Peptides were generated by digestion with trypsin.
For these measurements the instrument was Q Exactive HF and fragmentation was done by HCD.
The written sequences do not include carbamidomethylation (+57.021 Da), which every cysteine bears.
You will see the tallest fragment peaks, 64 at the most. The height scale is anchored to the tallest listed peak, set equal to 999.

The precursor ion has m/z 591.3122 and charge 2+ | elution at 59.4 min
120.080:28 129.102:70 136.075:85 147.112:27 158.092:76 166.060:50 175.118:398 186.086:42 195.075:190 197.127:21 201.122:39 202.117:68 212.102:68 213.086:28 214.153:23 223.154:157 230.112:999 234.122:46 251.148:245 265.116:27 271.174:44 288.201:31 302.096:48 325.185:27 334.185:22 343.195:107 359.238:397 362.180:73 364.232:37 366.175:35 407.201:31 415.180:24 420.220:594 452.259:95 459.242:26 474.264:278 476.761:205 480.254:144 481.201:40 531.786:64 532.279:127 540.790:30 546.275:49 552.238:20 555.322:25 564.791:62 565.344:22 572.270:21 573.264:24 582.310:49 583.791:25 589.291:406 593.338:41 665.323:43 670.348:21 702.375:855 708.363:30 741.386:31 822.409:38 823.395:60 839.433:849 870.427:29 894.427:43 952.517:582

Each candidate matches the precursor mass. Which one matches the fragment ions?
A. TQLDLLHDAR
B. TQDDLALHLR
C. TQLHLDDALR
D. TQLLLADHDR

TQLHLDDALR (C).

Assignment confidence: 99%
Ions assigned: y1-17 = 158.092; y1 = 175.118; a2 = 202.117; b2-18 = 212.102; b2-17 = 213.086; internal-LH-28 = 223.154; b2 = 230.112; internal-LH = 251.148; y2-17 = 271.174; y2 = 288.201; internal-DDA = 302.096; b3-18 = 325.185; b3 = 343.195; y3 = 359.238; internal-LHL = 364.232; internal-HLD = 366.175; internal-LDDA = 415.180; y7^2 = 420.220; a4 = 452.259; y4 = 474.264; y8^2 = 476.761; b4 = 480.254; internal-HLDD = 481.201; y9-18^2 = 531.786; y9-17^2 = 532.279; y9^2 = 540.790; a5 = 565.344; precursor-18^2 = 582.310; y5 = 589.291; b5 = 593.338; y6 = 702.375; b6 = 708.363; y7-17 = 822.409; b7 = 823.395; y7 = 839.433; b8 = 894.427; y8 = 952.517